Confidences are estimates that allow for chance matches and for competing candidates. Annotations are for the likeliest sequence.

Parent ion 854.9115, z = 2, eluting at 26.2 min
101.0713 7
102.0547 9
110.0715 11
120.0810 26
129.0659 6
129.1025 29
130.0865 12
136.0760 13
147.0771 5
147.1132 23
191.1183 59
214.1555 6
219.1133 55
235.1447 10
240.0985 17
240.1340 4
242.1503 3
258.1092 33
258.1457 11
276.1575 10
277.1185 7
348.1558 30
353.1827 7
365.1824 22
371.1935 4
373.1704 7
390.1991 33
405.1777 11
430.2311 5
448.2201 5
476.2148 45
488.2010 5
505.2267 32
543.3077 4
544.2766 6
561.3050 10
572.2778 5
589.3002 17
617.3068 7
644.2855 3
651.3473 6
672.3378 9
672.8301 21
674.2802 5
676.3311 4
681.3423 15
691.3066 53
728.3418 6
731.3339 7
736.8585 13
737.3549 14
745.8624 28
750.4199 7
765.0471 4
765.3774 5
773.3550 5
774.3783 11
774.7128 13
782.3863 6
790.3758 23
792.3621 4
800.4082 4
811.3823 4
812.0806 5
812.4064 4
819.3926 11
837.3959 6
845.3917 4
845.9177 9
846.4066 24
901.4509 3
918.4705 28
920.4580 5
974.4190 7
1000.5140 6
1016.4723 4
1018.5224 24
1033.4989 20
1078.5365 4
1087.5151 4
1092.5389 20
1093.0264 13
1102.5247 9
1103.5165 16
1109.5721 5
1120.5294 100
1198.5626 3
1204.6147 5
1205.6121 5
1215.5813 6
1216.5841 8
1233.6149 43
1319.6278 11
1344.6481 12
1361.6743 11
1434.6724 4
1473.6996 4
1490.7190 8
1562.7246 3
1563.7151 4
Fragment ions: 147.11 = y1 +K | 276.16 = y2 +E | 390.20 = y3 +N | 505.23 = y4 +D | 691.31 = y5 +W | 790.38 = y6 +V | 918.47 = y7 +K | 1033.50 = y8 +D | 1120.53 = y9 +S | 1233.61 = y10 +I | 617.31 = y10^2+ | 1361.67 = y11 +Q | 681.34 = y11^2+ | 1490.72 = y12 +E | 745.86 = y12^2+ | 819.39 = y13^2+ +F | 219.11 = b2 +AF | 348.16 = b3 +E | 476.21 = b4 +Q | 589.30 = b5 +I | 676.33 = b6 +S | 1018.52 = b9 +DKV | 1319.63 = b11 +WD | 1562.72 = b13 +NE | 129.10 = y1-H2O | 130.09 = y1-NH3 | 258.15 = y2-H2O | 373.17 = y3-NH3 | 488.20 = y4-NH3 | 674.28 = y5-NH3 | 1016.47 = y8-NH3 | 1102.52 = y9-H2O | 1216.58 = y10-NH3 | 1344.65 = y11-NH3 | 672.34 = y11-H2O^2+ | 672.83 = y11-NH3^2+ | 1473.70 = y12-NH3 | 736.86 = y12-H2O^2+ | 737.35 = y12-NH3^2+ | 572.28 = b5-NH3 | 773.36 = b7-H2O | 901.45 = b8-H2O | 1000.51 = b9-H2O | 191.12 = a2 | 448.22 = a4 | 561.31 = a5 | 845.92 = prec-H2O^2+ | 846.41 = prec-NH3^2+ | 214.16 = int QI-CO | 240.10 = int EQ-H2O | 242.15 = int QI | 258.11 = int EQ | 277.12 = int FE | 353.18 = int EQI-H2O | 371.19 = int EQI | 405.18 = int FEQ | 430.23 = int SDKV | 101.07 = imm(Q) | 102.05 = imm(E) | 120.08 = imm(F) | 1563.72 = b13 iso1
Peptide matches:
1. AFEQISDKVWDNEK	confident
Modified residues: none
Chemical formula: C76H113N19O26
Monoisotopic mass: 1707.8104 Da
Error: -1.2 ppm
Explained intensity: 79%
Bonds covered: 13 of 13
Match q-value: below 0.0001
Order not fixed by the main ion series: none

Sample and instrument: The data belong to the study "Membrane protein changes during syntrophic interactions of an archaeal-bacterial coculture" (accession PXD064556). The study covers Nitratidesulfovibrio vulgaris str. Hildenborough and Methanococcus maripaludis S2. Conditions of this sample: treatment: monoculture; material: whole cells; medium: CCMA medium, anaerobic, 37 °C; time: stationary phase. The proteins underwent trypsin digestion. Fragment spectra were generated by HCD and measured on Orbitrap Exploris 480.